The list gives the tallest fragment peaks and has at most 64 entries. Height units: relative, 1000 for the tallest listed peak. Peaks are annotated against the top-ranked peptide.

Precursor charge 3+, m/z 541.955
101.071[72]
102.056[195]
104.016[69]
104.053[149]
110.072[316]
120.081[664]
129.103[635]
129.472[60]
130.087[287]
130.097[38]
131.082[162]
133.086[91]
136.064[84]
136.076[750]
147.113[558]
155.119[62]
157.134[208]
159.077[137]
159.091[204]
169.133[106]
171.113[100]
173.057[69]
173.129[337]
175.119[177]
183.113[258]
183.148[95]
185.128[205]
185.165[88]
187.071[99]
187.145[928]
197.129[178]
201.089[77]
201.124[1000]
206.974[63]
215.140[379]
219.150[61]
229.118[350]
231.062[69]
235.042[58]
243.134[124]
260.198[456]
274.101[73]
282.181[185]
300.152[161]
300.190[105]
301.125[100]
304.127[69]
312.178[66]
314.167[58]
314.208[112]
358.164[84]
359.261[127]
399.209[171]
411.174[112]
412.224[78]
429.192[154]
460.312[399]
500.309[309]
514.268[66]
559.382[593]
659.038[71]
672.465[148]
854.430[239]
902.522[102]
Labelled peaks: imm(E) (102.056) | y1-H2O (129.103) | y1-NH3 (130.087) | imm(Y) (136.076) | y1 (147.113) | a2 (187.145) | b2-H2O (197.129) | b2 (215.140) | y2 (260.198) | internal-SAD (274.101) | internal-VTV-H2O (282.181) | internal-VTV (300.190) | internal-LVT (314.208) | y3 (359.261) | y4 (460.312) | y5 (559.382) | y6 (672.465) | y8 (902.522)
Plausible peptides: {"TLEGYSADDLVTVLK": 0.99}
Modified residues: none | Chemical formula: C72H118N16O26 | Theoretical neutral mass: 1622.8403 Da | Matched intensity: 46% | Protein match: Lactate utilization protein C (lutC, O32259) | Location: 42-56 | Species: Bacillus subtilis | Measured neutral mass: 1622.843 Da

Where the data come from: The biological source of the sample is Bacillus subtilis subsp. subtilis str. 168. Conditions of this sample: strain: 168. Protease for the digest: trypsin. The mass spectrometer used for acquisition was Q Exactive.